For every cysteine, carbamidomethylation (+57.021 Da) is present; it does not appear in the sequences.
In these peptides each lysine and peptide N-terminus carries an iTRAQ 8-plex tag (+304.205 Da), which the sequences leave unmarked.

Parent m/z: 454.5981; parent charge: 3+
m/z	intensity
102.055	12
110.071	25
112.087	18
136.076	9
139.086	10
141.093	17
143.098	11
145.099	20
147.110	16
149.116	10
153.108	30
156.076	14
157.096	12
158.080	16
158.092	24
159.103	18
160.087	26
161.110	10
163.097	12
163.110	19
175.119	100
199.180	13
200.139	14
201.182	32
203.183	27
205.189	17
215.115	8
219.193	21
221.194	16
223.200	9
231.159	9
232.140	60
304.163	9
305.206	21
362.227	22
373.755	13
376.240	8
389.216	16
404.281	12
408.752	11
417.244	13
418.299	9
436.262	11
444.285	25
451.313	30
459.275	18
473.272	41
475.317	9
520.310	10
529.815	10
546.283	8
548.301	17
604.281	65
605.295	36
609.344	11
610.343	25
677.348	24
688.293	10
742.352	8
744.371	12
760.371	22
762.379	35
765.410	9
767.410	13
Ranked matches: {"RINQEIER": "very strong"}
Molecular formula: C50[13C]7H100N19[15N]O18
Error: -0.4 ppm
Cleavages seen: 5 of 7
Protein: Guanine nucleotide-binding protein subunit alpha (C7M84_011529, Q6ITD0)
Species: Penaeus vannamei
Precursor neutral mass: 1360.772 Da
Stretches of unproven order: I2-Q4
Assignments: 175.119 is y1 +R, 304.163 is y2 +E, 417.244 is y3 +I, 546.283 is y4 +E, 231.159 is b1++ +R, 408.752 is b4++ +INQ, 473.272 is b5++ +E, 529.815 is b6++ +I, 158.092 is y1-NH3, 102.055 is imm E, 112.087 is imm R-NH3

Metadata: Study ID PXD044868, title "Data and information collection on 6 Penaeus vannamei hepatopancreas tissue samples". The specimen is from Penaeus vannamei. Experimental condition: material: hepatopancreas; treatment: white spot syndrome virus infection; time: 12 h post infection. The protease used was trypsin. Spectra from Q Exactive HF.